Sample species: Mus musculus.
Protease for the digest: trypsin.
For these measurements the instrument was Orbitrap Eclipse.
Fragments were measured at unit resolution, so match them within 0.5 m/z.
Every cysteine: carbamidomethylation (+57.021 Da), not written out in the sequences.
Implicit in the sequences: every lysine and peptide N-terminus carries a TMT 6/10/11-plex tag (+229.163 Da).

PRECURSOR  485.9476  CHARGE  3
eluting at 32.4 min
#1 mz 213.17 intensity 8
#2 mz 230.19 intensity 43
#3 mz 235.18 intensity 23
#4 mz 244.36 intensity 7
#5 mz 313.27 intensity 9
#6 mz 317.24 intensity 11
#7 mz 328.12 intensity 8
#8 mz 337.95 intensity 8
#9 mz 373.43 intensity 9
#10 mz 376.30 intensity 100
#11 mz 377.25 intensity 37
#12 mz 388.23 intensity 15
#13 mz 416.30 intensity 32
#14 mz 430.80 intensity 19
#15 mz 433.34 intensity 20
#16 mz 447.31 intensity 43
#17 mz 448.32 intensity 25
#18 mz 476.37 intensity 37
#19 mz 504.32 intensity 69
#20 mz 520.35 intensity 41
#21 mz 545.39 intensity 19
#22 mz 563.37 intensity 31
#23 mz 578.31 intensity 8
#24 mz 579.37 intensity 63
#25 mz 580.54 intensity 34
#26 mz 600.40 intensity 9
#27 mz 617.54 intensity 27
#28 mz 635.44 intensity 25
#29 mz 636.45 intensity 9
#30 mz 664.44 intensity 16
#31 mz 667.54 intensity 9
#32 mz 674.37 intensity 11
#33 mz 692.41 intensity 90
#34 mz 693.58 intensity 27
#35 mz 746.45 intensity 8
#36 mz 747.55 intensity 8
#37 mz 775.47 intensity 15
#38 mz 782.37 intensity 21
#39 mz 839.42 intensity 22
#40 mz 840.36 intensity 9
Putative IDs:
1. FVSEM(ox)LQK: high, 99%
Calculated mass: 1454.8209 Da | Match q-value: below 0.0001
Assignments: 376.30 -> y1, 504.32 -> y2, 617.54 -> y3, 447.31 -> y5²⁺, 476.37 -> b2, 563.37 -> b3, 692.41 -> b4, 839.42 -> b5, 600.40 -> y3-NH3, 746.45 -> y4-H2O, 545.39 -> b3-H2O, 674.37 -> b4-H2O, 337.95 -> b4-H2O²⁺, 693.58 -> b4 iso1, 840.36 -> b5 iso1